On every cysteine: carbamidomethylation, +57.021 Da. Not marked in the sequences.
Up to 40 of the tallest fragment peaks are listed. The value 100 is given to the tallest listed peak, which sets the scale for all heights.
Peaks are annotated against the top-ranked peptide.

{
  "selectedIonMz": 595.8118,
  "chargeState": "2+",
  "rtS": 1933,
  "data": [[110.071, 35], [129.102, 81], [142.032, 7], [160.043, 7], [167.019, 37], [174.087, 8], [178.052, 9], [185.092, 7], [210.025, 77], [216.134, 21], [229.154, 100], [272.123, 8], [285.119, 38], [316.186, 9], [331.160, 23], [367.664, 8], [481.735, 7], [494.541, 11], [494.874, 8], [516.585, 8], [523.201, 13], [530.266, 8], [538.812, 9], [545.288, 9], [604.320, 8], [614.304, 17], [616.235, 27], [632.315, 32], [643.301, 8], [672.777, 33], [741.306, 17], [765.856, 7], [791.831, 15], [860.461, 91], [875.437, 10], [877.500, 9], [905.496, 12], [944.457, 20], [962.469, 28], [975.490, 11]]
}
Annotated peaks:
b2: 216.13
y2: 229.15
y3: 316.19
b3: 331.16
b9^2: 481.74
b10^2: 530.27
int PRYGAS: 632.32
y8: 860.46
b8: 875.44
b9-H2O: 944.46
b9: 962.47
y9: 975.49
Candidate sequences:
1) SKDPRYGASPL, probability 99%
Mods: none
Elemental formula: C52H83N15O17
Calculated monoisotopic mass: 1189.6091 Da
Mass error: -0.1 ppm
Bond coverage: 5 of 10
Protein match: 85/88 kDa calcium-independent phospholipase A2 (PLA2G6, O60733)
Residues: 281-291
Termini: one end was not made by the enzyme

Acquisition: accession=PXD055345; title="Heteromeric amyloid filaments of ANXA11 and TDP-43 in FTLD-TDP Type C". Sample: Homo sapiens. Sample details: material: prefrontal cortex, sarkosyl-insoluble filament extract; clinical group: FTLD-TDP type C; extract: sarkosyl-insoluble, chymotrypsin digest; fraction: 2. The protein sample was treated with chymotrypsin for digestion. Mass spectrometer Q Exactive Plus, fragmentation HCD.